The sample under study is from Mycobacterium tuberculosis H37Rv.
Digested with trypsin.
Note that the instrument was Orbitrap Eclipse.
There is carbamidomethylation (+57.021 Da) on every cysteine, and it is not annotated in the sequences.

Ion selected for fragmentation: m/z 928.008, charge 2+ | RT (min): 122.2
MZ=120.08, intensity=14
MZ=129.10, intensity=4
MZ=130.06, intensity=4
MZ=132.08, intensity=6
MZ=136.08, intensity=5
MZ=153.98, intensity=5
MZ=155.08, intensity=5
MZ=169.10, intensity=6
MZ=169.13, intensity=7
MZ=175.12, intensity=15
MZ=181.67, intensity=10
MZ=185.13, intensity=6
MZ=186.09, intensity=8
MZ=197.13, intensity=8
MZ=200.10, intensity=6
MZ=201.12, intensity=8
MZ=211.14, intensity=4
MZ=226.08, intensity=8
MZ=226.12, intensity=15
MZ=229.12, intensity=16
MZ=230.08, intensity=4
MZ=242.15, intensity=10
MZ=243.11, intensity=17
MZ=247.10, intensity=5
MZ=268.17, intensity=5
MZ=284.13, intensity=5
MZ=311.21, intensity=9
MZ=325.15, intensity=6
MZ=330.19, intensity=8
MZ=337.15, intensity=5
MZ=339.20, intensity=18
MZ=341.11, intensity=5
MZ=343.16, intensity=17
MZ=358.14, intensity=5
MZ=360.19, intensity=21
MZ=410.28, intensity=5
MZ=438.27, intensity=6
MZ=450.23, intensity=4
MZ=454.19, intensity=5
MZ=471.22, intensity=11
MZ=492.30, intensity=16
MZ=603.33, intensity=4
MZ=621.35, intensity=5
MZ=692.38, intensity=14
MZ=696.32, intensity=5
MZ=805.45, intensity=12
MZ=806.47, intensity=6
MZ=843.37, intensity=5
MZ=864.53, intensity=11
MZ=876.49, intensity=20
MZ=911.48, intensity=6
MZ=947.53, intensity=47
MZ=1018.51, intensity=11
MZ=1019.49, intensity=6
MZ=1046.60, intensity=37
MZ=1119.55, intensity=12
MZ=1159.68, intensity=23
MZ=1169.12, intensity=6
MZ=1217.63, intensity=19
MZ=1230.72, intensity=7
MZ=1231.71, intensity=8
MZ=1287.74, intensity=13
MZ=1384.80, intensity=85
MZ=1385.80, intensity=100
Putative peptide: IDNQPGALVAALAEFGIR, 99%
Formula: C83H135N23O25 | Theoretical neutral mass: 1853.9999 Da | Explained intensity: 73% | Backbone bonds with an ion: 14 of 17 | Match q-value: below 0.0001 | Organism: Mycobacterium tuberculosis | Neutral mass: 1854.001 Da
Ion assignments:
1385.80 → y14 13C
1384.80 → y14
947.53 → y9
1046.60 → y10
1159.68 → y11
876.49 → y8
1217.63 → b13-NH3
339.20 → int. PGAL
343.16 → b3
243.11 → int. NQ
229.12 → b2
492.30 → y4
175.12 → y1
226.12 → int. QP
120.08 → imm F
692.38 → y6
1287.74 → y13
805.45 → y7
471.22 → b4
242.15 → int. GAL
201.12 → a2
1231.71 → y12 13C
1230.72 → y12
325.15 → b3-H2O
438.27 → int. PGALV
185.13 → int. AL
621.35 → y5
454.19 → b4-NH3
358.14 → int. DNQ
155.08 → int. PG
696.32 → b7
603.33 → y5-H2O
230.08 → int. DN